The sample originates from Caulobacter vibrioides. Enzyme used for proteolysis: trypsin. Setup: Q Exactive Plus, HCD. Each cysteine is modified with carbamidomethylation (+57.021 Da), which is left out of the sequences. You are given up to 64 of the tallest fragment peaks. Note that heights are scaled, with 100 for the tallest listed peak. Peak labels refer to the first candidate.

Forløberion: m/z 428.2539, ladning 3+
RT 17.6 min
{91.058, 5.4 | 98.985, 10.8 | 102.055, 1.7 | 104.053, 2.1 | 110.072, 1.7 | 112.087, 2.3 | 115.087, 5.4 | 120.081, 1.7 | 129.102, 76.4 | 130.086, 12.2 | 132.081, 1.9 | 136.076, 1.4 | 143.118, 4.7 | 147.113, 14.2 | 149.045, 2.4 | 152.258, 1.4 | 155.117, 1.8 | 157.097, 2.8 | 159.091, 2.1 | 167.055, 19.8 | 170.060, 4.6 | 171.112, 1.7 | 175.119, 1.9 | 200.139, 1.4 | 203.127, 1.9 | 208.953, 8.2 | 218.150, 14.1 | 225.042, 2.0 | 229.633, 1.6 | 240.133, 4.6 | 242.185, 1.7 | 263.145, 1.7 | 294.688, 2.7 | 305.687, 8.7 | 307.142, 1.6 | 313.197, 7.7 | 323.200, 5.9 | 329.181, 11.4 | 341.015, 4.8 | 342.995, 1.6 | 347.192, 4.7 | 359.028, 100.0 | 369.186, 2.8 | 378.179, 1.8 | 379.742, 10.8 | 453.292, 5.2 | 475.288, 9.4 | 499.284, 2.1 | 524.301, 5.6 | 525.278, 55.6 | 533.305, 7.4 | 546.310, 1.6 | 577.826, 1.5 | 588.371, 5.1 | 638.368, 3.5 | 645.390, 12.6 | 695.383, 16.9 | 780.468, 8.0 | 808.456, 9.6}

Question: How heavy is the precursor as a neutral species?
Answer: Neutral mass: 1281.740 Da; formula: (m/z − 1.00728) × 3.

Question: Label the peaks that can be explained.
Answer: y1 at 147.113, y2 at 218.150, y3 at 347.192, y4 at 475.288, y5 at 588.371, y5(2+) at 294.688, y6 at 645.390, y6(2+) at 323.200, y7(2+) at 379.742, b2 at 157.097, b3 at 313.197, b5 at 525.278, b5(2+) at 263.145, b6 at 638.368, b7 at 695.383, b10(2+) at 533.305, y1-NH3 at 130.086, y2-H2O at 200.139, y3-H2O at 329.181, y4-NH3(2+) at 229.633, b10-H2O(2+) at 524.301, a2 at 129.102, internal-LG-CO at 143.118, internal-LG at 171.112, internal-LK at 242.185, internal-RPD at 369.186, imm. E at 102.055, imm. R-NH3 at 112.087

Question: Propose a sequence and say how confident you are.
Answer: GVRPDLGLKEAK (99%)

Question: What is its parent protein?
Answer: Large ribosomal subunit protein bL12 (rplL, B8GZW2), residues 80 to 91.

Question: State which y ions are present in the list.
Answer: y1, y2, y3, y4, y5, y6 and y7.

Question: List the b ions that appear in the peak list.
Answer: b2, b3, b5, b6, b7 and b10.